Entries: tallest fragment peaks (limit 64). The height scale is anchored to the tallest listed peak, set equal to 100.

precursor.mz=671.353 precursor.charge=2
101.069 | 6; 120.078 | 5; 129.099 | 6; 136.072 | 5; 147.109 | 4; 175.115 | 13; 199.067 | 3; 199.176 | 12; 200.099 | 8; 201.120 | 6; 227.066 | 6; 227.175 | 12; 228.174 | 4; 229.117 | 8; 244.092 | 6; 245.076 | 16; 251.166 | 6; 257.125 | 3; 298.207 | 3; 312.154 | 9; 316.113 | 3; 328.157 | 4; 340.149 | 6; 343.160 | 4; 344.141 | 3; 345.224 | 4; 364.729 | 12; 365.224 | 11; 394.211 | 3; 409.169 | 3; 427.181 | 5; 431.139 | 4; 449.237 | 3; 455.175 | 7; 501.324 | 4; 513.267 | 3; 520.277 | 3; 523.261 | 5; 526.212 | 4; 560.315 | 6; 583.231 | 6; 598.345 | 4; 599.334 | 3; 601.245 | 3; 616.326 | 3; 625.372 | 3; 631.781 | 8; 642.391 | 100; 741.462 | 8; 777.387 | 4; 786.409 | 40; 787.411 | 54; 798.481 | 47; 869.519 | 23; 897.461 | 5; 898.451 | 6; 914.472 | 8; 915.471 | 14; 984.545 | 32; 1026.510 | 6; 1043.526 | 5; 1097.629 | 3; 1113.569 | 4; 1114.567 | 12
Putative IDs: {"EDIDAGVPTVVAR": "99%"}
Calculated monoisotopic mass: 1340.6936 Da; Protein match: Iron-sulfur cluster carrier protein (VC_1037, Q9KT68); Organism: Vibrio cholerae; Measured neutral mass: 1340.691 Da
Matched peaks: [(227.07, "b2-H2O"), (229.12, "internal DI"), (244.09, "internal DAG"), (245.08, "b2"), (340.15, "b3-H2O"), (343.16, "internal DAGV"), (345.22, "y3"), (455.18, "b4-H2O"), (526.21, "b5-H2O"), (583.23, "b6-H2O"), (601.25, "b6"), (642.39, "y6"), (741.46, "y7"), (798.48, "y8"), (869.52, "y9"), (984.55, "y10"), (1097.63, "y11")]

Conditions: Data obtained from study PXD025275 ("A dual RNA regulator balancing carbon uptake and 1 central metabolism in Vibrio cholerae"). Species: Vibrio cholerae O1 biovar El Tor str. N16961. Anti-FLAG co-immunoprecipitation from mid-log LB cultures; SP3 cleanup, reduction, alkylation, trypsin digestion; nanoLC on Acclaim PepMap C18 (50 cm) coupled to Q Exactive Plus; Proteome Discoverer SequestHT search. Conditions of this sample: material: cell lysate immunoprecipitate; genotype: wild type with SPA-tagged vcdP over-expression plasmid; treatment: anti-FLAG pull-down; medium: LB; time: mid-log phase. Enzymatic digestion was performed using trypsin. Mass spectrometer Q Exactive Plus, fragmentation HCD.